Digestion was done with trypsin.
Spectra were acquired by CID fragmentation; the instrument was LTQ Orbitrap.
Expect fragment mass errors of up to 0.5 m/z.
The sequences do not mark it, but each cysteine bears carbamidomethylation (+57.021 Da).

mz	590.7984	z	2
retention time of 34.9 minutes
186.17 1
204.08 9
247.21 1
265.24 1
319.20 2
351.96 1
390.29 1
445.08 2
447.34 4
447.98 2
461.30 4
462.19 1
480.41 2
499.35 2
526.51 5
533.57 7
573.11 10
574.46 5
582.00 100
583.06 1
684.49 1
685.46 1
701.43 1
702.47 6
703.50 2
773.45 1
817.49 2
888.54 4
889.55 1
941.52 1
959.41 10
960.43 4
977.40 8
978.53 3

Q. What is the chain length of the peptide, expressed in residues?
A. Peptide length = 11 residues.

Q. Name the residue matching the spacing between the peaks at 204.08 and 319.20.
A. The peaks are 115.12 apart, matching aspartate (D) with residue mass 115.03.

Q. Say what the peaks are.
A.
- y2, 204.08
- y3, 319.20
- y4, 390.29
- y9^2, 445.08
- y10^2, 526.51
- y6, 574.46
- p-H2O^2, 582.00
- b7-H2O, 773.45
- y9, 888.54
- y9 iso1, 889.55
- b9-H2O, 959.41
- b9, 977.40
- b9 iso1, 978.53

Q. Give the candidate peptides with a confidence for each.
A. EYADKLAADGK (confident)

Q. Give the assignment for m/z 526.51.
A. For m/z 526.51, the assignment is y10^2: the last 10 residues (YADKLAADGK), charge 2+.

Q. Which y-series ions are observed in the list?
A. y2, y3, y4, y6, y9 and y10.

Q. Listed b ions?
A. b9.

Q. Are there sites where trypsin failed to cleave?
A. Number missed: 1, directly after K5.